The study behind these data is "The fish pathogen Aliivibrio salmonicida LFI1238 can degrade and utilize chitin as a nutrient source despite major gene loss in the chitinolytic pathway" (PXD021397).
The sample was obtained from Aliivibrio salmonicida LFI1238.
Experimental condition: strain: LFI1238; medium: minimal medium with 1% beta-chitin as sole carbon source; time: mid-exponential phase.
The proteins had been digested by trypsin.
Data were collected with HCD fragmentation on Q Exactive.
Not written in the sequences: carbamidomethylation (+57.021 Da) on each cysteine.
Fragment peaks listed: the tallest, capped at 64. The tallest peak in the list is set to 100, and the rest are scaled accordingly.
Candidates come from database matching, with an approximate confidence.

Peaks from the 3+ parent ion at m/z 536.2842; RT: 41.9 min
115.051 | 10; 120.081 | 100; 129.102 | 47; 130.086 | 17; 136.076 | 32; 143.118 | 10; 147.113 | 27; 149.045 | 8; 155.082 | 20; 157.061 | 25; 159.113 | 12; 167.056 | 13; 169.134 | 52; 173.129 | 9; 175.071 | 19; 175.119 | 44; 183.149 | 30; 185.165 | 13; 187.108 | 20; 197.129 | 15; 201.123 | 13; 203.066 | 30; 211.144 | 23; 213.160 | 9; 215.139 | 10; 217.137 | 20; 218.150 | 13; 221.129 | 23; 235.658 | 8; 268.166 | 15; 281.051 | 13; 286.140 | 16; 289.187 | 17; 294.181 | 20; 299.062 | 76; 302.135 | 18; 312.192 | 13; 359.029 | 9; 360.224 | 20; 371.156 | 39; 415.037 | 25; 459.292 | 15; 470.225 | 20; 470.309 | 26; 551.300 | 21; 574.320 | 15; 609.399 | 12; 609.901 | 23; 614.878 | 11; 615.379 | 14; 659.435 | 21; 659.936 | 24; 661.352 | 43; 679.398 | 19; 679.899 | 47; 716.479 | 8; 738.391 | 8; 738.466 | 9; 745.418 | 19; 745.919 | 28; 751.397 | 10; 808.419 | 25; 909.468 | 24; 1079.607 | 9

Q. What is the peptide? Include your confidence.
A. SDVSVPLTFSDVAAAK 99%

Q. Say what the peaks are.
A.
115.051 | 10 unknown; 120.081 | 100 Imm-F; 129.102 | 47 y(1)-H2O; 130.086 | 17 y(1)-NH3; 136.076 | 32 unknown; 143.118 | 10 unknown; 147.113 | 27 y(1); 149.045 | 8 unknown; 155.082 | 20 unknown; 157.061 | 25 unknown; 159.113 | 12 unknown; 167.056 | 13 unknown; 169.134 | 52 unknown; 173.129 | 9 unknown; 175.071 | 19 a(2); 175.119 | 44 unknown; 183.149 | 30 unknown; 185.165 | 13 unknown; 187.108 | 20 unknown; 197.129 | 15 unknown; 201.123 | 13 y(2)-NH3; 203.066 | 30 b(2); 211.144 | 23 unknown; 213.160 | 9 unknown; 215.139 | 10 unknown; 217.137 | 20 unknown; 218.150 | 13 y(2); 221.129 | 23 unknown; 235.658 | 8 unknown; 268.166 | 15 unknown; 281.051 | 13 unknown; 286.140 | 16 int. DVA; 289.187 | 17 y(3); 294.181 | 20 int. PLT-H2O; 299.062 | 76 unknown; 302.135 | 18 b(3); 312.192 | 13 int. PLT; 359.029 | 9 unknown; 360.224 | 20 y(4); 371.156 | 39 b(4)-H2O; 415.037 | 25 unknown; 459.292 | 15 y(5); 470.225 | 20 b(5)-H2O; 470.309 | 26 unknown; 551.300 | 21 y(11)-H2O²⁺; 574.320 | 15 y(6); 609.399 | 12 unknown; 609.901 | 23 unknown; 614.878 | 11 unknown; 615.379 | 14 unknown; 659.435 | 21 unknown; 659.936 | 24 unknown; 661.352 | 43 y(7); 679.398 | 19 unknown; 679.899 | 47 unknown; 716.479 | 8 unknown; 738.391 | 8 unknown; 738.466 | 9 unknown; 745.418 | 19 unknown; 745.919 | 28 unknown; 751.397 | 10 y(15)-H2O²⁺; 808.419 | 25 y(8); 909.468 | 24 y(9); 1079.607 | 9 unknown